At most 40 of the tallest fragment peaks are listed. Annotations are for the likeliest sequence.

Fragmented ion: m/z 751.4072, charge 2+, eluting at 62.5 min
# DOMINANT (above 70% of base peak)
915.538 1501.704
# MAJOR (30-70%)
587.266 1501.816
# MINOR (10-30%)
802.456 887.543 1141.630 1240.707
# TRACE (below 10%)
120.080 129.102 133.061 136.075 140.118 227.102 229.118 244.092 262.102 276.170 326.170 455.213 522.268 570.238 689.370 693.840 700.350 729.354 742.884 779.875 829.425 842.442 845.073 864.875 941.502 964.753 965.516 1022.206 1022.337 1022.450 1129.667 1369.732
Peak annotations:
133.061	y1+ +N
262.102	y2+ +E
587.266	y5+ +PEV
700.350	y6+ +L
689.370	b6+
802.456	b7+ +I
915.538	b8+ +L
1141.630	b10+ +PE
1240.707	b11+ +V
1369.732	b12+ +E
244.092	y2-H2O+
570.238	y5-NH3+
887.543	a8+
742.884	p-NH3++
227.102	int(PE)
229.118	int(EV)
326.170	int(PEV)
455.213	int(PEVE)
120.080	F immonium
Top candidate: RFATVNILPEVEN
Posterior probability: 0.99
Precursor error: +4.1 ppm
Backbone bonds with an ion: 6 of 12
Protein match: RBR-type E3 ubiquitin transferase (RNF19A, E1BIP5)
Residues: 753-765
Taxon: Bos taurus
Neutral mass: 1500.800 Da
Residues whose order the peaks leave open: R1-N6, P9-E10

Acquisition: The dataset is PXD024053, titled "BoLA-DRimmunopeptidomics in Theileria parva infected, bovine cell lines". Material from Bos taurus was analysed. Note that the peptides were measured with no protease digestion.